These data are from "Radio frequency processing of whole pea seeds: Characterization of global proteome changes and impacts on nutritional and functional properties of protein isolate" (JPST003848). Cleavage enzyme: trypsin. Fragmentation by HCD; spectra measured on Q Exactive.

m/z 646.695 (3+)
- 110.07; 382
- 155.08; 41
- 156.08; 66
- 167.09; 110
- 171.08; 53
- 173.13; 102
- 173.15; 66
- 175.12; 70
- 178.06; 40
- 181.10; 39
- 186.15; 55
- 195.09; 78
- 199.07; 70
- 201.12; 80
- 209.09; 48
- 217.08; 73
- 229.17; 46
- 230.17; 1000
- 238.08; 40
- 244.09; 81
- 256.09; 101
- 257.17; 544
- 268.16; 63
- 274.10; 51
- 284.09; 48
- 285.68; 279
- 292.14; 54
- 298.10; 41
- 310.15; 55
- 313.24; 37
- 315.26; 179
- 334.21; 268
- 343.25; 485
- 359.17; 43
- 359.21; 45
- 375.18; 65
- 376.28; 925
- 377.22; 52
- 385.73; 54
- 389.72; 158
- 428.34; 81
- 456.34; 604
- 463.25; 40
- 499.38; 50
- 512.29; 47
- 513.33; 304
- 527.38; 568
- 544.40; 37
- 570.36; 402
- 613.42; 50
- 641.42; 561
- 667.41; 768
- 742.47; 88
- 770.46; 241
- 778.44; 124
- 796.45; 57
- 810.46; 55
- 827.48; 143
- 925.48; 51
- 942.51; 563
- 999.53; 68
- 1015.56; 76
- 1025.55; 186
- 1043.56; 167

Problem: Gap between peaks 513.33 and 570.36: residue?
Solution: The difference is 57.03, which corresponds to glycine (G), residue mass 57.02.

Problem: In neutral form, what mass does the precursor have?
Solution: Mass (neutral) 1937.063 Da, computed as (m/z − 1.00728) × 3.

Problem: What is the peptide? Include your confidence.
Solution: [TMT6plex]-LLANEGDTVEPGHK[TMT6plex]
Confidence in the match: 99%

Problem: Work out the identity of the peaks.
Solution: {"tag ion": 230.17, "y1": 376.28, "y4": 667.41, "b2": 456.34, "b3": 527.38, "b7": 942.51, "b4": 641.42, "y2 2+": 257.17, "b1": 343.25, "y3": 570.36, "immonium H": 110.07, "y2": 513.33, "y3 2+": 285.68, "y4 2+": 334.21, "b5": 770.46, "b8-H2O": 1025.55, "a1": 315.26, "b8": 1043.56, "y5-H2O 2+": 389.72, "b6": 827.48, "y5-H2O": 778.44, "internal GH-CO": 167.09, "internal TV-CO": 173.13, "internal GDT-H2O": 256.09, "a5": 742.47, "internal NE": 244.09, "a2": 428.34, "internal TV": 201.12, "internal GH": 195.09, "a8": 1015.56, "internal DT": 217.08, "internal DT-H2O": 199.07, "y5": 796.45, "b6-NH3": 810.46, "internal PGH": 292.14, "internal GDT": 274.10, "b7-NH3": 925.48, "a3": 499.38, "a4": 613.42, "internal PG": 155.08}